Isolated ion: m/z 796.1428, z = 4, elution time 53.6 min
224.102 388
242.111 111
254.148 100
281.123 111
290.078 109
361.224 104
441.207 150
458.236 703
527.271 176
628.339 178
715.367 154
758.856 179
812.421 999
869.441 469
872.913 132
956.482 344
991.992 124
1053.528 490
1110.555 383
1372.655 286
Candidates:
1) GPSGPPGPDGNKGEP(ox)GVVGAVGTAGPSGPSGLPGER 20%
2) GPSGPP(ox)GPDGNKGEPGVVGAVGTAGPSGPSGLPGER 20%
Fragment annotation, taking the likeliest candidate: 224.102 = b3-H2O, 242.111 = b3, 281.123 = b4-H2O, 441.207 = y4-NH3, 458.236 = y4, 527.271 = y11++, 628.339 = y6, 715.367 = y7, 758.856 = b17++, 812.421 = y8, 869.441 = y9, 956.482 = y10, 991.992 = b23-H2O++, 1053.528 = y11, 1110.555 = y12

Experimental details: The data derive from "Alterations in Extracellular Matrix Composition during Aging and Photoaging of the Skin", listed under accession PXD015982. Sample species: Homo sapiens. Digested with trypsin. The mass spectrometer was LTQ Orbitrap Velos.